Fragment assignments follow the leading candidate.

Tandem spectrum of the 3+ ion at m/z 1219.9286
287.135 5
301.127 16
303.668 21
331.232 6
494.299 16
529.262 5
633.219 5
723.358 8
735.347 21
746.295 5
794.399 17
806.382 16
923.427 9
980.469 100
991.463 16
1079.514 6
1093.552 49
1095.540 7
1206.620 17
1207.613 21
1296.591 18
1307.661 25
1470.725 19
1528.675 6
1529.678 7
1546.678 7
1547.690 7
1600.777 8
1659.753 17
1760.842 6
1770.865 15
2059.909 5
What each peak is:
287.135  internal-TQG
301.127  b2
331.232  y3
494.299  y4
723.358  y6
735.347  b6
794.399  y7
806.382  b7
923.427  y8
980.469  y9
991.463  b9
1093.552  y10
1206.620  y11
1207.613  y11 isotope
1296.591  b12
1307.661  y12
1470.725  y13
1528.675  b14-H2O
1529.678  b14-NH3
1546.678  b14
1547.690  b14 isotope
1659.753  b15
1760.842  b16
Assignment: YHYTGIAGQSFASYLTQGLEYTLIGEANDYIAK
Conf.: high
Alternative assignments: -
Chemical formula: C168H245N39O53
Error: -1.0 ppm
Precursor neutral mass: 3656.764 Da

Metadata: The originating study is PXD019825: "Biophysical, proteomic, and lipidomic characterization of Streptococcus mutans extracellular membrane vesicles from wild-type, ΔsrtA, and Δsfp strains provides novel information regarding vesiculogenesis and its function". The sample is from Streptococcus mutans serotype C. Streptococcus mutans wild type and deletion mutants of sortase A and the 4'-phosphopantetheinyl transferase Sfp were compared. These runs are the proteomes of cytoplasmic membrane preparations from each strain. The design tests how the gene deletions change the membrane proteome. Recorded for this sample: material: cytoplasmic membrane; medium: Terleckyj defined medium; genotype: wild type. Digest: trypsin. Acquired on Q Exactive HF.